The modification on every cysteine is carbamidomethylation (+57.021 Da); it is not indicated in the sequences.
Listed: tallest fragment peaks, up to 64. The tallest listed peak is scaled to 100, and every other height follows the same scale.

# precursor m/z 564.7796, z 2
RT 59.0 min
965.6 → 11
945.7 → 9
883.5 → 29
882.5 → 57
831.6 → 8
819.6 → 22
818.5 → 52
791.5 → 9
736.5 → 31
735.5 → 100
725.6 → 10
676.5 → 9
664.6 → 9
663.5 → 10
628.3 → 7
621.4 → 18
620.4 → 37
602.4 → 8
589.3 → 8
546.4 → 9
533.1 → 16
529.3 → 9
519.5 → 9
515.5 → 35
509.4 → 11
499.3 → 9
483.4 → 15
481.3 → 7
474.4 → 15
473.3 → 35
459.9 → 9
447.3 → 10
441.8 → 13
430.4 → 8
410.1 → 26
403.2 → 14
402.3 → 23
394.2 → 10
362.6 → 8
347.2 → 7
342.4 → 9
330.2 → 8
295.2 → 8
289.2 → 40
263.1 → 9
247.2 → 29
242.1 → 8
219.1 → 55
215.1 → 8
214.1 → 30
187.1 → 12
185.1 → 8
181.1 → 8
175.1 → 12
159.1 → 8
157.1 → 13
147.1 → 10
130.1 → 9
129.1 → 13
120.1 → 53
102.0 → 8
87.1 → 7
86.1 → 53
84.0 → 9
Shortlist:
- VFM(+15.99)DFALGGR, probability 99%
Mods: oxidation on M3 | Molecular formula: C51H77N13O14S | Monoisotopic mass: 1127.5434 Da | Intensity explained: 61% | Bond coverage: 8 of 9 | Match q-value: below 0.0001 | Species: Toxoplasma gondii
Peaks accounted for: 86.1 imm(L/I), 120.1 imm(F), 157.1 y1-18, 175.1 y1, 214.1 y2-18, 219.1 a2, 247.2 b2, 289.2 y3, 394.2 b3, 402.3 y4, 441.8 y8^2+, 473.3 y5, 474.4 y5 isotope, 481.3 a4, 515.5 y9^2+, 602.4 y6-18, 620.4 y6, 621.4 y6 isotope, 628.3 a5, 735.5 y7, 736.5 y7 isotope, 882.5 y8, 883.5 y8 isotope

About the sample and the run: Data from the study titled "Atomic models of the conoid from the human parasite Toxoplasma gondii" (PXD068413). Sample origin: Toxoplasma gondii. Digestion protease: trypsin. Instrument for these spectra: Orbitrap Eclipse. The fragment scans are low resolution (about ±0.5 m/z).